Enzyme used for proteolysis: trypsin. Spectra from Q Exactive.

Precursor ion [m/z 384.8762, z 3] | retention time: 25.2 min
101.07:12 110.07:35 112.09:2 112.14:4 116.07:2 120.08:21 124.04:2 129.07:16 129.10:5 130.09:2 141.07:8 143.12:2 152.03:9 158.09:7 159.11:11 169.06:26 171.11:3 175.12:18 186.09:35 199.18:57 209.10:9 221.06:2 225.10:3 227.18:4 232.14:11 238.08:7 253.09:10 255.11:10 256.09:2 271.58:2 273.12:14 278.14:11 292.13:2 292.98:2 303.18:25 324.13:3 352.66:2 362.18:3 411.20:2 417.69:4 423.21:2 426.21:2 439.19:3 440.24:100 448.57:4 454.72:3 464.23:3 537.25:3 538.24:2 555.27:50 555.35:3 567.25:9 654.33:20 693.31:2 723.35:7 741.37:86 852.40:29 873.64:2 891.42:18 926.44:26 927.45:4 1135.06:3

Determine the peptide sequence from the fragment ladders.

Since the precursor at m/z 384.8762 has charge 3+, its neutral mass is 1151.607 Da.

The y ladder begins at 19.018 (water plus a proton) and is read from the C-terminus:
y1 175.12: +156.10 = R
y2 232.14: +57.02 = G
y3 303.18: +71.04 = A
y4 440.24: +137.06 = H
y5 555.27: +115.03 = D
y6 654.33: +99.06 = V
y7 741.37: +87.04 = S
The gap from the last y ion to the whole peptide (MH+) is 411.24, which corresponds to a gap that this step does not resolve

Sequence with mass gaps: (411.24 Da)SVDHAGR.

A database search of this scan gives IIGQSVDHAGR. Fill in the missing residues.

- IIGQ: calculated 411.248, observed 411.24
The whole peptide comes to 1151.605 Da, against 1151.607 measured.

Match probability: 0.99
What each peak is: 101.07 -> immonium Q, 110.07 -> immonium H, 112.09 -> immonium R-NH3, 129.07 -> internal-AG, 143.12 -> internal-IG-CO, 158.09 -> y(1)-NH3+, 171.11 -> internal-IG, 175.12 -> y(1)+, 186.09 -> internal-GQ, 199.18 -> a(2)+, 209.10 -> internal-HA, 225.10 -> internal-DH-CO, 227.18 -> b(2)+, 232.14 -> y(2)+, 253.09 -> internal-DH, 255.11 -> internal-GQS-H2O, 273.12 -> internal-GQS, 278.14 -> y(5)++, 303.18 -> y(3)+, 324.13 -> internal-DHA, 362.18 -> y(7)-H2O++, 423.21 -> y(4)-NH3+, 426.21 -> y(8)-H2O++, 439.19 -> internal-SVDH, 440.24 -> y(4)+, 454.72 -> y(9)-H2O++, 537.25 -> y(5)-H2O+, 538.24 -> y(5)-NH3+, 555.27 -> y(5)+, 654.33 -> y(6)+, 723.35 -> y(7)-H2O+, 741.37 -> y(7)+, 852.40 -> y(8)-NH3+